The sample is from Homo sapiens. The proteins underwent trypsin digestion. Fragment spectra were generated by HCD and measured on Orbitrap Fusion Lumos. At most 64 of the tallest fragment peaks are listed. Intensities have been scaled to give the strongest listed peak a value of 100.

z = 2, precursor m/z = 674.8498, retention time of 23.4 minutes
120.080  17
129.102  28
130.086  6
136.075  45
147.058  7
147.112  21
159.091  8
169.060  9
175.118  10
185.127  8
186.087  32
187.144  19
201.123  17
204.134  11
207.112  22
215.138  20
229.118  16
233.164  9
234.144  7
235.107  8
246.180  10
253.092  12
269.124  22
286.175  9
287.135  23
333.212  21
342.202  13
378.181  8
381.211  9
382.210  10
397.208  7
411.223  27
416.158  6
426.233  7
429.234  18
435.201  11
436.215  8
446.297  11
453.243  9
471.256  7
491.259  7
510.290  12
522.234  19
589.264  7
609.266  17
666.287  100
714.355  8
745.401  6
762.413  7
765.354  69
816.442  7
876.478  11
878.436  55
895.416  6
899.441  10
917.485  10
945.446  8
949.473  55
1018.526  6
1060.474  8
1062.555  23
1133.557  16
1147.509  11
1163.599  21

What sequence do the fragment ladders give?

The uncharged mass of the precursor at m/z 674.8498 (2+) is 1347.685 Da.

y ladder, starting at 19.018 for water plus a proton, read from the C-terminus:
y1 147.112: +128.094 = K
y2 204.134: +57.022 = G
y? 378.181: +174.047 = perhaps S + S
y? 435.201: +57.020 = G
y? 522.234: +87.033 = S
y? 609.266: +87.032 = S
y? 666.287: +57.021 = G
y? 765.354: +99.067 = V
y? 878.436: +113.082 = L/I
y? 949.473: +71.037 = A
y? 1062.555: +113.082 = L/I
y? 1163.599: +101.044 = T
MH+ exceeds the last y ion by 185.09, corresponding to a gap consistent with A + N, or G + Q

b series from the N-terminal end, starting value H+ (1.007):
b2 186.087: +185.080 = a gap consistent with A + N, or G + Q
b3 287.135: +101.048 = T
b5 471.256: +184.121 = a gap consistent with A + L/I

From these steps alone: <185.080>TLALVGSSG<174.047>GK. Any L could be I.

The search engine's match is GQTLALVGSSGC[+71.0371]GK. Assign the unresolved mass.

185.080 Da is GQ, whose residues add up to 185.080.
174.047 Da is C[+71.0371], whose residues add up to 174.046.
The whole peptide comes to 1347.682 Da, against 1347.685 measured.

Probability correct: 90%
Ion assignments:
666.287  y7
765.354  y8
878.436  y9
949.473  y10
186.087  b2
129.102  y1-H2O
1062.555  y11
287.135  b3
269.124  b3-H2O
1163.599  y12
147.112  y1
215.138  internal TL
522.234  y5
187.144  internal TL-CO
609.266  y6
204.134  y2
435.201  y4
382.210  b4-H2O
286.175  internal TLA
169.060  b2-NH3
453.243  b5-H2O
185.127  internal LA
378.181  y3
471.256  b5
130.086  y1-NH3